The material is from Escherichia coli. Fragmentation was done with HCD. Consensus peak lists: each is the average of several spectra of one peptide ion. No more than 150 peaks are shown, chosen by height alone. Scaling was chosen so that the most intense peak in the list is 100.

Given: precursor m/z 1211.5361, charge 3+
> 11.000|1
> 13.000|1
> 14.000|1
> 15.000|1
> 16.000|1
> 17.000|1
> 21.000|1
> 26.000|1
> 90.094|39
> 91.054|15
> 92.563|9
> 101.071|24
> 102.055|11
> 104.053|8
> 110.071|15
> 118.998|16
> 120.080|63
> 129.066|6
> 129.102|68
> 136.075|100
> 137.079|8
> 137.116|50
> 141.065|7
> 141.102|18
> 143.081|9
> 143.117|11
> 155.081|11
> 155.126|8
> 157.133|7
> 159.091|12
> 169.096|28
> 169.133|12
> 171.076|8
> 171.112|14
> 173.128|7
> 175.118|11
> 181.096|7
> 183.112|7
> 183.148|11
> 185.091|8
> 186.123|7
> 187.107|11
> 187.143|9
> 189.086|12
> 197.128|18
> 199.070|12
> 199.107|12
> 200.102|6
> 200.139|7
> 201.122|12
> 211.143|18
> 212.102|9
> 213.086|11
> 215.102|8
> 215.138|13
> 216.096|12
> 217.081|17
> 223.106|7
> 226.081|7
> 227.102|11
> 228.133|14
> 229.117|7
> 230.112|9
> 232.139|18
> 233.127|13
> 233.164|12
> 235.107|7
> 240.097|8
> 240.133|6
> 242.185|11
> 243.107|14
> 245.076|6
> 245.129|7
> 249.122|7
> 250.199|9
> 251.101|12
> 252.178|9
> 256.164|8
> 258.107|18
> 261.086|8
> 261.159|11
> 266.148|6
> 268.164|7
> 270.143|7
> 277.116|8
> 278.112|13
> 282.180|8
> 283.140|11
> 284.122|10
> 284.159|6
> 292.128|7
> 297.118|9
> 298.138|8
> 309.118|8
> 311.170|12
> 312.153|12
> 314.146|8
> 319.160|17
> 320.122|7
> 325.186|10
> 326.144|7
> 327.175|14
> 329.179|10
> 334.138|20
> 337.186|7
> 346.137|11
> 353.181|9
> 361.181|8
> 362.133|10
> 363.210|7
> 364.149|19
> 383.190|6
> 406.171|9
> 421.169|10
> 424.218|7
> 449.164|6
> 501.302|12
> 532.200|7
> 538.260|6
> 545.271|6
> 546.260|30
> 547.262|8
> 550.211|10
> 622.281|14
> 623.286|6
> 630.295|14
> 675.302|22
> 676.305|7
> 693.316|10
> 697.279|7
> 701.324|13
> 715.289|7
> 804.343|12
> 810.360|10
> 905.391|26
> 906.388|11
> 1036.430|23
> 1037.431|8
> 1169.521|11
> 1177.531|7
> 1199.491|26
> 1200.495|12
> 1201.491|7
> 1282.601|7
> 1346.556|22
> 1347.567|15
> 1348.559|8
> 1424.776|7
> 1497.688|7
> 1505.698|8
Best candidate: AALNADC(+57.02)DGQAGLQELAGN(+0.98)ATMLFYMTEEGQEGR, probability 65%; else AALN(+0.98)ADC(+57.02)DGQAGLQELAGNATMLFYMTEEGQEGR, probability 25%
From protein: 1,4-dihydroxy-2-naphthoyl-CoA synthase (menB, P0ABU0)
Organism: Escherichia coli
Ions assigned under the best match: y(1) (175.118), y(2) (232.139), y(3) (361.181), y(3)(2+) (181.096), y(5) (546.260), y(6) (675.302), y(7) (804.343), y(8) (905.391), y(9) (1036.430), y(10) (1199.491), y(11) (1346.556), b(2) (143.081), b(3) (256.164), b(4)-17 (353.181), b(5)-17 (424.218), b(6)-18 (538.260), int GQAG (314.146), int MTE (362.133), imm. Q (101.071), imm. E (102.055), imm. M (104.053), imm. F (120.080), imm. Y (136.075), imm. Y+i (137.079), y(5)+i (547.262), y(6)+i (676.305), y(8)+i (906.388), y(9)+i (1037.431), y(10)+i (1200.495), y(10)+2i (1201.491), y(11)+i (1347.567), y(11)+2i (1348.559)